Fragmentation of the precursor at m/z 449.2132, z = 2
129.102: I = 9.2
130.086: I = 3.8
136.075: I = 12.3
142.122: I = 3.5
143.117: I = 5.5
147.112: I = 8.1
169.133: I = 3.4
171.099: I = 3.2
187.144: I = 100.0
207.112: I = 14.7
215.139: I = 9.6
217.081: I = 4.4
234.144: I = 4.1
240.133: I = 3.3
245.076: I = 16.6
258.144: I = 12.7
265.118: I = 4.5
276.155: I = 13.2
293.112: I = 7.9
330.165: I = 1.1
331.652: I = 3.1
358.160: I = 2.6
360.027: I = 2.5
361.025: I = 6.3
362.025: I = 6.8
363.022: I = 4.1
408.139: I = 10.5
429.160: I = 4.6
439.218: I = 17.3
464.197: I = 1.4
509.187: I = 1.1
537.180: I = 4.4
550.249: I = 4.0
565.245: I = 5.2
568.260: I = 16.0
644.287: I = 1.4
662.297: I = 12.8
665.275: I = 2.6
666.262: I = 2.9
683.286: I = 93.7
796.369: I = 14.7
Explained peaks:
147.112,y1
276.155,y2
439.218,y3
568.260,y4
683.286,y5
796.369,y6
215.139,b2
330.165,b3
129.102,y1-H2O
130.086,y1-NH3
258.144,y2-H2O
550.249,y4-H2O
665.275,y5-H2O
666.262,y5-NH3
187.144,a2
217.081,DE-CO internal
245.076,DE internal
265.118,EY-CO internal
293.112,EY internal
358.160,LDE internal
408.139,DEY internal
537.180,DEYE internal
136.075,imm. Y
Matches:
  TLDEYEK, firm, 99%
Modified residues: none
Mass error: -1.0 ppm
Protein match: Elongation factor 1-alpha (SS50377_16931, V6LHU9)
Location: 38-44
Neutral mass: 896.412 Da
Residues the ladder does not order: none

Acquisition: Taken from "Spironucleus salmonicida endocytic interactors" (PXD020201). The sample was sourced from Spironucleus salmonicida. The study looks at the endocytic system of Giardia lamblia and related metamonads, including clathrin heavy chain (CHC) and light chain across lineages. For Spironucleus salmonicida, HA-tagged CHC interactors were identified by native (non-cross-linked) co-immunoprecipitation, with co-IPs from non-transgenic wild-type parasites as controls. Conditions of this sample: extract: native anti-HA co-immunoprecipitation eluate. The protease used was trypsin. Acquisition instrument: Orbitrap Fusion Lumos.